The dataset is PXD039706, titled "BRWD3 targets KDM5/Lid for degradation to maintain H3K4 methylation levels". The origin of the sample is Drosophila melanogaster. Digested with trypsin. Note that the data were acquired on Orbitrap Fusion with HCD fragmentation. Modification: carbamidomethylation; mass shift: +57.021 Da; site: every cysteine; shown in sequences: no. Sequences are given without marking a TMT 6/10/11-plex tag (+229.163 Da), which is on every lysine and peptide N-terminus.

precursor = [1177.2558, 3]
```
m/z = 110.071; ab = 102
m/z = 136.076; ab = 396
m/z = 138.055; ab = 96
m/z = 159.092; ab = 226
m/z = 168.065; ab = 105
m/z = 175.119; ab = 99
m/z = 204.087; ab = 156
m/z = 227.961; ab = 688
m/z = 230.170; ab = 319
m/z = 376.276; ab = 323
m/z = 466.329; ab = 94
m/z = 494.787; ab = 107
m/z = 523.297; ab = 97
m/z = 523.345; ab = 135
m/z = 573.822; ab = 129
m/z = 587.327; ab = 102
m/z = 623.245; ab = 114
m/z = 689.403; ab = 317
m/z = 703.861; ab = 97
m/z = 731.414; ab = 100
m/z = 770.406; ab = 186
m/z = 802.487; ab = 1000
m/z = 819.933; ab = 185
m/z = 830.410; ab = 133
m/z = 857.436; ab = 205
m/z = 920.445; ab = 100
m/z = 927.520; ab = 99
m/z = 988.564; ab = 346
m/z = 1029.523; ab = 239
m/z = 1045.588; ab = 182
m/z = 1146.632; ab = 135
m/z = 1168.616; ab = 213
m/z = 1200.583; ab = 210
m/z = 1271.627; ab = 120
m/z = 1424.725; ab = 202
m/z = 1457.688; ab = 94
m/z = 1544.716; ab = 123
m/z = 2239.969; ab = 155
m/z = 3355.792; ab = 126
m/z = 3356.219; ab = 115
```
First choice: SGTTLLWGTYDITYIASDAAGNTASCSFK
Est. probability: 99%
Elemental formula: C151[13C]8H243N35[15N]2O51S
Theoretical neutral mass: 3528.7488 Da
Matched intensity: 60%
Bond coverage: 15 of 28
Observed mass: 3528.746 Da
Order not shown by the fragments: S1-L5, Y10-D11, I12-A16, D18-A19, G21-N22, T23-A24, C26-S27
Annotated peaks:
```
m/z = 110.071; ab = 102; label = n/a
m/z = 136.076; ab = 396; label = imm. Y
m/z = 138.055; ab = 96; label = n/a
m/z = 159.092; ab = 226; label = imm. W
m/z = 168.065; ab = 105; label = n/a
m/z = 175.119; ab = 99; label = n/a
m/z = 204.087; ab = 156; label = n/a
m/z = 227.961; ab = 688; label = n/a
m/z = 230.170; ab = 319; label = cleaved tag
m/z = 376.276; ab = 323; label = y1
m/z = 466.329; ab = 94; label = n/a
m/z = 494.787; ab = 107; label = n/a
m/z = 523.297; ab = 97; label = n/a
m/z = 523.345; ab = 135; label = y2
m/z = 573.822; ab = 129; label = n/a
m/z = 587.327; ab = 102; label = n/a
m/z = 623.245; ab = 114; label = n/a
m/z = 689.403; ab = 317; label = b5
m/z = 703.861; ab = 97; label = n/a
m/z = 731.414; ab = 100; label = n/a
m/z = 770.406; ab = 186; label = y4
m/z = 802.487; ab = 1000; label = b6
m/z = 819.933; ab = 185; label = n/a
m/z = 830.410; ab = 133; label = n/a
m/z = 857.436; ab = 205; label = y5
m/z = 920.445; ab = 100; label = n/a
m/z = 927.520; ab = 99; label = n/a
m/z = 988.564; ab = 346; label = b7
m/z = 1029.523; ab = 239; label = y7
m/z = 1045.588; ab = 182; label = b8
m/z = 1146.632; ab = 135; label = b9
m/z = 1168.616; ab = 213; label = n/a
m/z = 1200.583; ab = 210; label = y9
m/z = 1271.627; ab = 120; label = y10
m/z = 1424.725; ab = 202; label = b11
m/z = 1457.688; ab = 94; label = y12
m/z = 1544.716; ab = 123; label = y13
m/z = 2239.969; ab = 155; label = n/a
m/z = 3355.792; ab = 126; label = n/a
m/z = 3356.219; ab = 115; label = n/a
```